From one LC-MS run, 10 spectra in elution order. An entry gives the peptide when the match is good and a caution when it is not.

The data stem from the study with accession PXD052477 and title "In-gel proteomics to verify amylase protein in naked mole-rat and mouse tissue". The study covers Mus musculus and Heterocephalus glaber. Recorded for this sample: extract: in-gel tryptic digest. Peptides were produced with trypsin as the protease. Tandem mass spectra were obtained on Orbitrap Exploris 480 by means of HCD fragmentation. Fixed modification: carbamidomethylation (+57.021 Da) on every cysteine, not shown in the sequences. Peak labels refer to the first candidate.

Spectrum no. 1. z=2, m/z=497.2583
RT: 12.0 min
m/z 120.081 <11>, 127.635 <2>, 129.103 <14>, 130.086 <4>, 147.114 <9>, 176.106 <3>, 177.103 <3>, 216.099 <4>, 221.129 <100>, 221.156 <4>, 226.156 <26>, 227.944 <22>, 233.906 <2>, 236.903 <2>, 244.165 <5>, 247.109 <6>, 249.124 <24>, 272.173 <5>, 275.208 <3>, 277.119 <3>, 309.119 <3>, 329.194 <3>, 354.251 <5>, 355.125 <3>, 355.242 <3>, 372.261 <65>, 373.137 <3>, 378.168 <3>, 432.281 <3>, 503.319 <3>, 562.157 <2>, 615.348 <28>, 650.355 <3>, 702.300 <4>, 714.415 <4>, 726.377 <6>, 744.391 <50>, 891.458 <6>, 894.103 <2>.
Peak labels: y1 +K at 147.114; y2 +K at 275.208; y3 +P at 372.261; y6 +GAD at 615.348; y7 +E at 744.391; y8 +F at 891.458; b2 +TF at 249.124; b3 +E at 378.168; y1-H2O at 129.103; y1-NH3 at 130.086; y3-H2O at 354.251; y7-H2O at 726.377; a2 at 221.129; PK internal at 226.156; FE internal at 277.119; EGAD internal at 373.137; imm F at 120.081
Assignment: TFEGADPKK with an M+1 precursor, probability 99%

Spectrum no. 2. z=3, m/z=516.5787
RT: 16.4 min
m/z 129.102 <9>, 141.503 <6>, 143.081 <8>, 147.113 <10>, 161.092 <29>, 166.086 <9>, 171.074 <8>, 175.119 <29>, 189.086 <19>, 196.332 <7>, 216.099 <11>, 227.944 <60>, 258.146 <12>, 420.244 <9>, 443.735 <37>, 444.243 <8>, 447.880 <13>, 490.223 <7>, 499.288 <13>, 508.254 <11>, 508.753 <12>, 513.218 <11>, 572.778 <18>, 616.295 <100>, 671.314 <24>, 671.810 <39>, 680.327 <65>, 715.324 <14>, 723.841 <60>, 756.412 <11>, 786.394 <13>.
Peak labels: y1 +R at 175.119; y6²⁺ at 443.735; y7²⁺ +E at 508.254; y8²⁺ +E at 572.778; y9²⁺ +S at 616.295; y10²⁺ +Q at 680.327; y11²⁺ +S at 723.841; b2 +TS at 189.086; y3-NH3 at 513.218; y10-H2O²⁺ at 671.314; y10-NH3²⁺ at 671.810; y11-NH3²⁺ at 715.324; b2-H2O at 171.074; a2 at 161.092; SQ internal at 216.099; y7²⁺+i at 508.753
Assignment: TSQSEETRVW[Dioxidation]HR, probability 85%

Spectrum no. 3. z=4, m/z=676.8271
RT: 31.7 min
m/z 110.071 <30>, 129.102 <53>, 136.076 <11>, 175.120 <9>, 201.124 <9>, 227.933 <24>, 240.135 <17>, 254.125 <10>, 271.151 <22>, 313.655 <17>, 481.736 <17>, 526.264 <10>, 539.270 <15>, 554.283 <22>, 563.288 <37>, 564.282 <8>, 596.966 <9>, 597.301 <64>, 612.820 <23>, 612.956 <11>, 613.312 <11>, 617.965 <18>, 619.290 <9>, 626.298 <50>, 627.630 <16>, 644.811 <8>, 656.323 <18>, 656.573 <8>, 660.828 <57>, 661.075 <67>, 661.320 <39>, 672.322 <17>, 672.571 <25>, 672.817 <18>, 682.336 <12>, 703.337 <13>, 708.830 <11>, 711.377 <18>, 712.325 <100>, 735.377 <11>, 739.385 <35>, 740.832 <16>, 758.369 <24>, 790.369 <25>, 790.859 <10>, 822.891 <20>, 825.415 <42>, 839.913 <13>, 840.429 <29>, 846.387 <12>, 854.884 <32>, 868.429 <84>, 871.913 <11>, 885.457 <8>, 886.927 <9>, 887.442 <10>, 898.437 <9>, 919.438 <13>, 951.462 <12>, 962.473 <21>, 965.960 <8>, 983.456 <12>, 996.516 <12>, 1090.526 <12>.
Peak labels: y1 +R at 175.120; y4 +YST at 526.264; y5 +A at 597.301; y6 +N[Deamidated] at 712.325; y7 +L at 825.415; y8 +H at 962.473; y8²⁺ at 481.736; y10 +GA at 1090.526; y11²⁺ +M[Oxidation] at 619.290; y13²⁺ +EN at 740.832; y14²⁺ +V at 790.369; y15²⁺ +E at 854.884; y16³⁺ +K at 612.956; y17²⁺ +E at 983.456; b2 +NR at 271.151; b5 +PGN at 539.270; b6 +S at 626.298; b6²⁺ at 313.655; b7 +L at 739.385; b8 +E at 868.429; b9 +K at 996.516; b10²⁺ +E at 563.288; b11²⁺ +V at 612.820; b16²⁺ at 871.913; b19³⁺ +HLN[Deamidated] at 703.337; y13-CH4SO²⁺ at 708.830; y14-CH4SO²⁺ at 758.369; y15-CH4SO²⁺ at 822.891; y15-NH3²⁺ at 846.387; y17-CH4SO²⁺ at 951.462; b2-NH3 at 254.125; b10-H2O²⁺ at 554.283; a8 at 840.429; prec-CH4SO⁴⁺ at 660.828; prec-H2O⁴⁺ at 672.322; prec-NH3⁴⁺ at 672.571; SL internal at 201.124; imm H at 110.071; imm Y at 136.076; prec-CH4SO⁴⁺+i at 661.075; prec-CH4SO⁴⁺+2i at 661.320; prec-NH3⁴⁺+i at 672.817
Assignment: NRPGNSLEKEVENM[Oxidation]GAHLN[Deamidated]AYSTR, probability 99%

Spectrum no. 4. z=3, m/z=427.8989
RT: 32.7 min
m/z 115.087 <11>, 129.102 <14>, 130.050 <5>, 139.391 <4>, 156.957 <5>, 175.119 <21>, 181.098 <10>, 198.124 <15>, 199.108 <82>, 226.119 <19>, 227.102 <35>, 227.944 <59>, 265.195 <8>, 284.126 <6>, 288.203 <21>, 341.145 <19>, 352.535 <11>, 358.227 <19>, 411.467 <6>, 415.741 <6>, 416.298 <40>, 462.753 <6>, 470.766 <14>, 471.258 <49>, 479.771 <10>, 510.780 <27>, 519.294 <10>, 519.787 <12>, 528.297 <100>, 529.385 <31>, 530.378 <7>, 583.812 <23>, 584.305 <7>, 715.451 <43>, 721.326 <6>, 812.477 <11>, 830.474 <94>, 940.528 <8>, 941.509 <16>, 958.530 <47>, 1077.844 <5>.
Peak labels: y1 +R at 175.119; y2 +I at 288.203; y3 +K at 416.298; y4 +L at 529.385; y4²⁺ at 265.195; y6 +GE at 715.451; y6²⁺ at 358.227; y7 +D at 830.474; y7²⁺ at 415.741; y8 +Q at 958.530; y8²⁺ at 479.771; y9²⁺ +P at 528.297; y9³⁺ at 352.535; b2 +PE at 227.102; y8-H2O at 940.528; y8-NH3 at 941.509; y8-H2O²⁺ at 470.766; y8-NH3²⁺ at 471.258; y9-H2O²⁺ at 519.294; y9-NH3²⁺ at 519.787; y10-H2O²⁺ at 583.812; y10-NH3²⁺ at 584.305; a2 at 199.108; PQ-CO internal at 198.124; PQ internal at 226.119; PQD internal at 341.145
Assignment: PEPQDGELKIR, probability 99%

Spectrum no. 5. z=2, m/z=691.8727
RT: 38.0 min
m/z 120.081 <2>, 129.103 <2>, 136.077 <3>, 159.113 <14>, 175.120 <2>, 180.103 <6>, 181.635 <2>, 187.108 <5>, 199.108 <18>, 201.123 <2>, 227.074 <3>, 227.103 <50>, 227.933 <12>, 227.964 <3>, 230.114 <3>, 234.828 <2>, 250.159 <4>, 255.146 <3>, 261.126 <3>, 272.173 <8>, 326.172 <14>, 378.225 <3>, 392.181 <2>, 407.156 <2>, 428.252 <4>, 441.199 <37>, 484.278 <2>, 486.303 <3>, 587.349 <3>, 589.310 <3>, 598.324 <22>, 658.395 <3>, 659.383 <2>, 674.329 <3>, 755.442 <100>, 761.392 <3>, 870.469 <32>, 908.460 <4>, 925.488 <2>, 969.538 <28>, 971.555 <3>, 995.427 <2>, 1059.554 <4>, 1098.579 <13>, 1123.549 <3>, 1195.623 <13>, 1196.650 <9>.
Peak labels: y1 +R at 175.120; y2 +P at 272.173; y4 +TI at 486.303; y5 +T at 587.349; y6 +A at 658.395; y7 +P at 755.442; y7²⁺ at 378.225; y8 +D at 870.469; y9 +V at 969.538; y10 +E at 1098.579; y11 +P at 1195.623; y11²⁺ at 598.324; b2 +SV at 187.108; y2-NH3 at 255.146; y11-H2O²⁺ at 589.310; a2 at 159.113; PE-CO internal at 199.108; PE internal at 227.103; VPE internal at 326.172; PEVD internal at 441.199; PATTI internal at 484.278
Assignment: SVPEVDPATTIPR with an M+1 precursor, probability 99%

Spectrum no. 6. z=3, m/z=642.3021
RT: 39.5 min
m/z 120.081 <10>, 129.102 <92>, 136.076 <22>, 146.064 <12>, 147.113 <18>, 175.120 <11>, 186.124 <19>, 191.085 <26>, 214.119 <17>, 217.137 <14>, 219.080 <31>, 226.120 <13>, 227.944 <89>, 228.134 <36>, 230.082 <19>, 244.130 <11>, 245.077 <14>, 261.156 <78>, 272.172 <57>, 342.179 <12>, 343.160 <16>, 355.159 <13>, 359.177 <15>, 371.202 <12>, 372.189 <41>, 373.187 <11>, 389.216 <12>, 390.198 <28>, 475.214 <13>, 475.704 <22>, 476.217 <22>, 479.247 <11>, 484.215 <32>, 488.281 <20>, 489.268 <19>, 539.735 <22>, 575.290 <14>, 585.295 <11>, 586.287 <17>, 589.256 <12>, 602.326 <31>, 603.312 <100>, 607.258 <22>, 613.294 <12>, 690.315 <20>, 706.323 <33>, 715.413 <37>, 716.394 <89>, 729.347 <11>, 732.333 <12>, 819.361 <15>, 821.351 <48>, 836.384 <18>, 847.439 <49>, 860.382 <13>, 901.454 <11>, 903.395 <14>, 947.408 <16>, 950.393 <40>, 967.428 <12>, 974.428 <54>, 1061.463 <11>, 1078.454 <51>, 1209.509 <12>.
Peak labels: y1 +K at 147.113; y2 +N at 261.156; y3 +Q at 389.216; y4 +V at 488.281; y5 +N[Deamidated] at 603.312; y6 +L at 716.394; y7 +M at 847.439; b2 +MS at 219.080; b5 +MKE at 607.258; b6 +V at 706.323; b7 +D at 821.351; b8 +E at 950.393; b8²⁺ at 475.704; b9 +Q at 1078.454; b9²⁺ at 539.735; b10 +M at 1209.509; y1-H2O at 129.102; y2-NH3 at 244.130; y3-H2O at 371.202; y3-NH3 at 372.189; y5-NH3 at 586.287; b5-H2O at 589.256; a2 at 191.085; VQ internal at 228.134; DE internal at 245.077; VQN internal at 342.179; N[Deamidated]VQ internal at 343.160; SMKE internal at 476.217
Assignment: MSMKEVDEQMLN[Deamidated]VQNK, probability 55%; else MSMKEVDEQMLNVQ[Deamidated]NK, probability 40%
Too few site-determining ions to place the modification firmly.

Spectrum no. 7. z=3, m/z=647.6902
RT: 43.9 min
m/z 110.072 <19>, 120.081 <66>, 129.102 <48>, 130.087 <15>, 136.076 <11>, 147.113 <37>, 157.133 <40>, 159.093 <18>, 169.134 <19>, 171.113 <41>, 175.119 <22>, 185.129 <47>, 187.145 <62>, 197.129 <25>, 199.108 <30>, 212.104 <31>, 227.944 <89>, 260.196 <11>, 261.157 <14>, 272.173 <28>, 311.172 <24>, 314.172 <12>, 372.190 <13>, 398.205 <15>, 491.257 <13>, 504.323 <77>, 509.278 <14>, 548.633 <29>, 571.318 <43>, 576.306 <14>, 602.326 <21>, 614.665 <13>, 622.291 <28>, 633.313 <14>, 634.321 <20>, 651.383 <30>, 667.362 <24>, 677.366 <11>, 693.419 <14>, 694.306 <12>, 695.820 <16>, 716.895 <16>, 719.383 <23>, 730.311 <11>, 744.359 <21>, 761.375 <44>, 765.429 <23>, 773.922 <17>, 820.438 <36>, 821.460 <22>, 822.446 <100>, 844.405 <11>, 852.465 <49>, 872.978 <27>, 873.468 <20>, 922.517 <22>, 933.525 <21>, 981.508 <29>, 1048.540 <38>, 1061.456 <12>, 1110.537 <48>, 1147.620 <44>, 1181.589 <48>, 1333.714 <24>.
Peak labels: y1 +K at 147.113; y5 at 719.383; y6 +T at 820.438; y7 +L at 933.525; y8 +D at 1048.540; y9 +V at 1147.620; y11 +SV at 1333.714; y11²⁺ at 667.362; y12²⁺ +V at 716.895; y13²⁺ +N at 773.922; y14²⁺ +P at 822.446; y14³⁺ at 548.633; y15²⁺ +T at 872.978; y16³⁺ +P at 614.665; b2 +VP at 197.129; b5 +TPN at 509.278; y1-H2O at 129.102; y1-NH3 at 130.087; b5-H2O at 491.257; b7-H2O at 677.366; a2 at 169.134; PNV internal at 311.172; VVD internal at 314.172; PNVS internal at 398.205
Assignment: VPTPNVSVVDLTCR[Methyl]LEK, probability 55%; else VPTPNVSVVDLTCRLE[Methyl]K, probability 30%
Too few site-determining ions to place the modification firmly.

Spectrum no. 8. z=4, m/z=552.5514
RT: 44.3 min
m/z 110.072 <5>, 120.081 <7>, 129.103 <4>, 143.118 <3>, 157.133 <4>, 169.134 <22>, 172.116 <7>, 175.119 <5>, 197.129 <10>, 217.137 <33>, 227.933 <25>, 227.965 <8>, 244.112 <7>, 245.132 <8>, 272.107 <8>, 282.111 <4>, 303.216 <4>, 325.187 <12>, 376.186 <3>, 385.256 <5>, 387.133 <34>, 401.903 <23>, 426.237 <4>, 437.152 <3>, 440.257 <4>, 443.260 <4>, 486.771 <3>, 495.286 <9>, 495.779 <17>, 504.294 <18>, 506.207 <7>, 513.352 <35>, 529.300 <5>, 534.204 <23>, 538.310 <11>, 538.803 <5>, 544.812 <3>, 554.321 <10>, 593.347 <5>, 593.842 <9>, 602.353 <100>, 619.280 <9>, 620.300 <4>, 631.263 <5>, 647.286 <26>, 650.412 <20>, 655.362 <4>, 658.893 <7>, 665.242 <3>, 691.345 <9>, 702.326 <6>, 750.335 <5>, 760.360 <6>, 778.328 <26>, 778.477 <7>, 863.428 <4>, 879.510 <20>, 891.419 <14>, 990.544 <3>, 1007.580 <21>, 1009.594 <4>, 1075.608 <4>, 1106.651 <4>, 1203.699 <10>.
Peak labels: no ion series assigned
Assignment: no confident match

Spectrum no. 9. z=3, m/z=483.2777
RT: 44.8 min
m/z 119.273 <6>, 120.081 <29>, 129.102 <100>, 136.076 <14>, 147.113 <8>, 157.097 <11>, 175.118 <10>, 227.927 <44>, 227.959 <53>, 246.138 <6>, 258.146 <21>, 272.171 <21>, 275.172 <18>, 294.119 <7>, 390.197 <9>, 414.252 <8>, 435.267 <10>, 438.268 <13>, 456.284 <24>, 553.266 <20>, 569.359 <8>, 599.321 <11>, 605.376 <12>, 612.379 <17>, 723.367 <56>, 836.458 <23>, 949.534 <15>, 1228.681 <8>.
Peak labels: y1 +K at 147.113; y2 +Q at 275.172; y3 +N[Deamidated] at 390.197; y4 +Y at 553.266; y6 +GL at 723.367; y7 +I at 836.458; y8 +L at 949.534; b2 +GV at 157.097; b6 at 612.379; y2-NH3 at 258.146; a2 at 129.102; VDKL internal at 456.284; imm Y at 136.076
Assignment: GVVDKLIGLYN[Deamidated]QK, probability 98%

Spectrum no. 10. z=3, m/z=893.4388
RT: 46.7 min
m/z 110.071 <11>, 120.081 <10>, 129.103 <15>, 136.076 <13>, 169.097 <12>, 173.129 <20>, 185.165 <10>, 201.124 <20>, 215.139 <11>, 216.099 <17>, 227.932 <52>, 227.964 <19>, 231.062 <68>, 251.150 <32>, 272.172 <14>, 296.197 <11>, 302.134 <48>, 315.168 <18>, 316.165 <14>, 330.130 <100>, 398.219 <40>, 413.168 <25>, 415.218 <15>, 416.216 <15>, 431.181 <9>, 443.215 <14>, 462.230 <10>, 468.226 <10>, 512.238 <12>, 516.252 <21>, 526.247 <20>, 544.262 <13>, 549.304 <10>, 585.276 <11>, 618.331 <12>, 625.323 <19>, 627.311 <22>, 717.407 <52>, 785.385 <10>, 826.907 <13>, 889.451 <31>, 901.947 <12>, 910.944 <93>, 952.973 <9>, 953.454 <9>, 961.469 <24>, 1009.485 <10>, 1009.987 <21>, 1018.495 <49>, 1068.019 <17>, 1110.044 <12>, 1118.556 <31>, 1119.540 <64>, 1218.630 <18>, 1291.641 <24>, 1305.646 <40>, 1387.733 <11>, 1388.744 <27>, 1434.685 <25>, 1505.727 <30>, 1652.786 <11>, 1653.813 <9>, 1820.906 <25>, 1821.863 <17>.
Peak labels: y3 +WEK at 462.230; y4 +R at 618.331; y5 +V at 717.407; y7 +GD at 889.451; y8 +E at 1018.495; y9 +T at 1119.540; y10 +V at 1218.630; y11 +S at 1305.646; y12 +E at 1434.685; y13 +A at 1505.727; y14 +F at 1652.786; y14²⁺ at 826.907; y16 +PA at 1820.906; y16²⁺ at 910.944; y17²⁺ +T at 961.469; y19²⁺ +VN at 1068.019; y20²⁺ +T at 1118.556; b2 +N[Deamidated]D at 231.062; b3 +V at 330.130; b4 +I at 443.215; b5 +T at 544.262; y1-H2O at 129.103; y16-H2O²⁺ at 901.947; y18-NH3²⁺ at 1009.987; y20-NH3²⁺ at 1110.044; b5-H2O at 526.247; b6-H2O at 625.323; b10-NH3 at 1009.485; a3 at 302.134; a4 at 415.218; PA internal at 169.097; TV-CO internal at 173.129; TV internal at 201.124; IT internal at 215.139; NT internal at 216.099; TVN internal at 315.168; PAF internal at 316.165; TVNT internal at 416.216; imm F at 120.081
Assignment: N[Deamidated]DVITVNTPAFAESVTEGDVRWEK, probability 98%